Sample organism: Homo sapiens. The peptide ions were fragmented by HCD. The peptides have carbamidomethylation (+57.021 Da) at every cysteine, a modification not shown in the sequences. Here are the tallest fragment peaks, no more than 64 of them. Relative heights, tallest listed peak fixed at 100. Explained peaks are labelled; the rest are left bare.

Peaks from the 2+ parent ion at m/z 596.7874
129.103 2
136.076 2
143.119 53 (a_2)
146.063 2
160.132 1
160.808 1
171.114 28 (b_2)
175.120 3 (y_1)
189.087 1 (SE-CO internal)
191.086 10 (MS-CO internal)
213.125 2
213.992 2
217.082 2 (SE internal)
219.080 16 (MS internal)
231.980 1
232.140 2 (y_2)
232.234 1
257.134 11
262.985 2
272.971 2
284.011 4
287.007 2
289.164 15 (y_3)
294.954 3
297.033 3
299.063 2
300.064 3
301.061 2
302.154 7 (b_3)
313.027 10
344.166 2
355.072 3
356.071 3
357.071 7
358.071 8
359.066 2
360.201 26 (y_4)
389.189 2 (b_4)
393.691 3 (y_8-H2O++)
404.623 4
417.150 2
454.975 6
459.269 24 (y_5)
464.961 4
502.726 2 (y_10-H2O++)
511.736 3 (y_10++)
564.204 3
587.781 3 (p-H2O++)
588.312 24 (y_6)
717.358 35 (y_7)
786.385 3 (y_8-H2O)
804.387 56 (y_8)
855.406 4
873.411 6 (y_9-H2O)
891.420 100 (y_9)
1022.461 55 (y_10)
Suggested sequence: GIMSSEEVAGGR, probability 0.99
Mods: none
Calculated mass: 1191.5554 Da
Precursor mass error: +4.1 ppm
Explained intensity: 82%
Backbone bonds with an ion: 10 of 11
Source protein: Ameloblastin (AMBN, Q9NP70)
Protein's organism: Homo sapiens
Observed mass: 1191.560 Da